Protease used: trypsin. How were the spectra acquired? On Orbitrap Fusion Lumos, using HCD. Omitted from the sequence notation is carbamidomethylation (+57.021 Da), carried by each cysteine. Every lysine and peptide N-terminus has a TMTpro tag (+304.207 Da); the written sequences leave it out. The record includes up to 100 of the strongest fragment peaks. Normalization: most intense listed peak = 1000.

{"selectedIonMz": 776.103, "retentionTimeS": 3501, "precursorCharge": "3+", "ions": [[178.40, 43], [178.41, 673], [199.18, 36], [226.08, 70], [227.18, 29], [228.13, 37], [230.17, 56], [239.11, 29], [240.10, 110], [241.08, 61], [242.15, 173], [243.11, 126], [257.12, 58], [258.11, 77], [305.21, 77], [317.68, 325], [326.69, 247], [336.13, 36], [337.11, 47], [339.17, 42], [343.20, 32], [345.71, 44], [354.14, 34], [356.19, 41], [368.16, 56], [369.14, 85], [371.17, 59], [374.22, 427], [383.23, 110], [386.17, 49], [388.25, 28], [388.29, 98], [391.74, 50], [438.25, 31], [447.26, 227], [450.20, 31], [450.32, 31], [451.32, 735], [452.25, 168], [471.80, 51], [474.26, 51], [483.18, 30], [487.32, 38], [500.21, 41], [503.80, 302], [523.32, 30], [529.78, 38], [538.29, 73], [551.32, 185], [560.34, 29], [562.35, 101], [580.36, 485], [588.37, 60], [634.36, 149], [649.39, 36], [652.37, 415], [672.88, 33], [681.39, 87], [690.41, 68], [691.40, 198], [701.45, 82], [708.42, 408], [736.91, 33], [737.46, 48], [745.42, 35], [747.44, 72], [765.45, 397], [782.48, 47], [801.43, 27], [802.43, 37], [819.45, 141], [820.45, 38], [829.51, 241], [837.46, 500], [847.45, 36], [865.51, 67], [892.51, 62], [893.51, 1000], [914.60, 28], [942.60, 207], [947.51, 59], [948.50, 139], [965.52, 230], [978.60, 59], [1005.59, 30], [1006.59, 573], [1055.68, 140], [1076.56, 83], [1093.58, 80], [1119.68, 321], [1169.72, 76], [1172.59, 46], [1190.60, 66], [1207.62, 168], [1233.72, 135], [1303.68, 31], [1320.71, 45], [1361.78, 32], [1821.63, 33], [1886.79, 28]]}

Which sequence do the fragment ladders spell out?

The precursor at m/z 776.103, charge 3+, has a neutral mass of 2325.287 Da.

For the y series, read from the C-terminus and start from water plus a proton (19.018):
y1 451.32: +432.30 = K(+304.21)
y2 580.36: +129.04 = E
y3 708.42: +128.06 = Q
y4 837.46: +129.04 = E
y5 965.52: +128.06 = Q
y6 1093.58: +128.06 = Q
y7 1207.62: +114.04 = N
y8 1320.71: +113.09 = L/I
From the end of the y ladder to the whole peptide (MH+): 1005.58 = a gap that this step does not resolve

b series, N-terminal residue first, counted from a proton (1.007):
b1 452.25: +451.24 = M(+15.99) with the terminal +304.21
b2 551.32: +99.07 = V
b3 652.37: +101.05 = T
b4 765.45: +113.08 = L/I
b5 893.51: +128.06 = Q
b6 1006.59: +113.08 = L/I
b7 1119.68: +113.09 = L/I
b8 1233.72: +114.04 = N
b9 1361.78: +128.06 = Q

Match = M(+15.99)VTLQLLNQQEQEK, mass (calc.) = 2325.286 Da. The mass differences alone cannot distinguish L from I.

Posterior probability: 99%
Fragment assignments:
199.18,int. LL-CO
227.18,int. LL
228.13,int. LN
240.10,int. QE-H2O
242.15,int. LQ
243.11,int. NQ
257.12,int. QQ
258.11,int. QE
305.21,intact tag
343.20,int. TLQ
345.71,y3-H2O²⁺
356.19,int. LNQ
368.16,int. QQE-H2O
371.17,int. NQQ
386.17,int. QQE
451.32,y1
452.25,b1
474.26,y5-H2O²⁺
487.32,b2-CH4SO
500.21,int. NQQE
523.32,a2
538.29,y6-H2O²⁺
551.32,b2
562.35,y2-H2O
580.36,y2
588.37,b3-CH4SO
634.36,b3-H2O
652.37,b3
690.41,y3-H2O
691.40,y3-NH3
701.45,b4-CH4SO
708.42,y3
737.46,a4
747.44,b4-H2O
765.45,b4
819.45,y4-H2O
829.51,b5-CH4SO
837.46,y4
865.51,a5
893.51,b5
942.60,b6-CH4SO
947.51,y5-H2O
948.50,y5-NH3
965.52,y5
978.60,a6
1006.59,b6
1055.68,b7-CH4SO
1076.56,y6-NH3
1093.58,y6
1119.68,b7
1169.72,b8-CH4SO
1190.60,y7-NH3
1207.62,y7
1233.72,b8
1303.68,y8-NH3
1320.71,y8
1361.78,b9